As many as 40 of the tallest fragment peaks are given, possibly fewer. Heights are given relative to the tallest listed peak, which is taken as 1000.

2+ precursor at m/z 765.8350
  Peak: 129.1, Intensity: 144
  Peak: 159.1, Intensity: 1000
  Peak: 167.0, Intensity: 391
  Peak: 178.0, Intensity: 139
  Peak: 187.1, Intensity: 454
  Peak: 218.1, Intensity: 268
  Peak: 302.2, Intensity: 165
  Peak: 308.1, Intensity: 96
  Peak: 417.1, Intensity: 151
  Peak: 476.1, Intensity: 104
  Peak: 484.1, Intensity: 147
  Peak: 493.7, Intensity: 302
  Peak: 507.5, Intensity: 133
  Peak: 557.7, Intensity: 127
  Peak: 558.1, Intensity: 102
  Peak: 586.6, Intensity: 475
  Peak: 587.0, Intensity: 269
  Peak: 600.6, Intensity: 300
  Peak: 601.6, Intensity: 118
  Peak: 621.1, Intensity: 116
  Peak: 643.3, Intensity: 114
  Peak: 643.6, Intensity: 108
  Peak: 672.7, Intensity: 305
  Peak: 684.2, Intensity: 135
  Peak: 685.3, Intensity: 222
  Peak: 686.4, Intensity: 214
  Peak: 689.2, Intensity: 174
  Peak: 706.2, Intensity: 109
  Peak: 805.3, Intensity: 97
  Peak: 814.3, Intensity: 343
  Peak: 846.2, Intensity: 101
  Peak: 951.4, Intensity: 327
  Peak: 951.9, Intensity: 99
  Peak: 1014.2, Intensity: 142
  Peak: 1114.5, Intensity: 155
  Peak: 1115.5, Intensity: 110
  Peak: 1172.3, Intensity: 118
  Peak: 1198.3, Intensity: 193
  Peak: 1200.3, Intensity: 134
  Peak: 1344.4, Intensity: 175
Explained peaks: y2 +AK at 218.1, y5 +C[Carbamidomethyl]H[Carbamidomethyl]L at 685.3, y6 +E at 814.3, y7 +H at 951.4, y7²⁺ at 476.1, y8 +Y at 1114.5, y8²⁺ at 557.7, y10 +DD at 1344.4, y10²⁺ at 672.7, b2 +SV at 187.1, b3 +D at 302.2, b4 +D at 417.1, b7 +YHE at 846.2, b9 +C[Carbamidomethyl]H[Carbamidomethyl] at 1200.3, y1-H2O at 129.1, a2 at 159.1, a6 at 689.2, y8+i at 1115.5
What it could be: {"SVDDYHEC[Carbamidomethyl]H[Carbamidomethyl]LAK": 0.90}
Mods: carbamidomethylation on C8 and carbamidomethylation on H9
Formula: C64H95N19O23S
Mass error: -0.9 ppm
Matched intensity: 53%
Backbone bonds with an ion: 8 of 11
Residues whose order the peaks leave open: S1-V2, C8-H9, A11-K12

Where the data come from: The digestion used trypsin. The technique used to fragment the peptides was HCD. MS2 resolution: low (0.5 m/z tolerance).